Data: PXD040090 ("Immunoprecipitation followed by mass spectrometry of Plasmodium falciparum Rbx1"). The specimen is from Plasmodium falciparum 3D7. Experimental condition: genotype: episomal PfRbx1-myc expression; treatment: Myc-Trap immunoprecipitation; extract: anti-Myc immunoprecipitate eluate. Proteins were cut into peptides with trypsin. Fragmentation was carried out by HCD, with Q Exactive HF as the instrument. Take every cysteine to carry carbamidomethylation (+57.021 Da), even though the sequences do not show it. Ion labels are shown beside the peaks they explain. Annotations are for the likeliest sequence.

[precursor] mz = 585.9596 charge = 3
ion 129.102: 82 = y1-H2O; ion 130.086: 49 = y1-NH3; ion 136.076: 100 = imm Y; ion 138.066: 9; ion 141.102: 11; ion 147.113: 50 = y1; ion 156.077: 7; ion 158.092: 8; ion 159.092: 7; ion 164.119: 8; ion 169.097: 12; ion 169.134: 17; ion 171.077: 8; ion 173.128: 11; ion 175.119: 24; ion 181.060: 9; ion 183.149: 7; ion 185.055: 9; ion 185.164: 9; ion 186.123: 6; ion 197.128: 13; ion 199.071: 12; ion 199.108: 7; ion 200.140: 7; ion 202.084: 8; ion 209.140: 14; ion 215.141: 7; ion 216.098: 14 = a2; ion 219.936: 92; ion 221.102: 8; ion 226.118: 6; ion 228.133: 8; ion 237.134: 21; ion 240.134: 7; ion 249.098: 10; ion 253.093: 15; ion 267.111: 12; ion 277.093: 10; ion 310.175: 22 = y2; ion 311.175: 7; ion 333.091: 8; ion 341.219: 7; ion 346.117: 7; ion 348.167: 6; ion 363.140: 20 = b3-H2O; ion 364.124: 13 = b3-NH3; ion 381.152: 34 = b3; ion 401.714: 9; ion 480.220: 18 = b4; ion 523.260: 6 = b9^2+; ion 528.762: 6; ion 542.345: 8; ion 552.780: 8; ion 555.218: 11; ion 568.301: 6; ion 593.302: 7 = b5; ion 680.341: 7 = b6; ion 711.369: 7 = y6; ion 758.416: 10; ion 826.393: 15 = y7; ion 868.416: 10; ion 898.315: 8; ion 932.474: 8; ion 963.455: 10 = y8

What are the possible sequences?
{"NEHVISLHDTSNVYK": "99%"}

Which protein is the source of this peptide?
CTP synthase (PF3D7_1410200, Q8ILZ3), residues 257 to 271.

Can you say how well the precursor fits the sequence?
The calculated value is m/z 585.9602, and the resulting error is -1.0 ppm.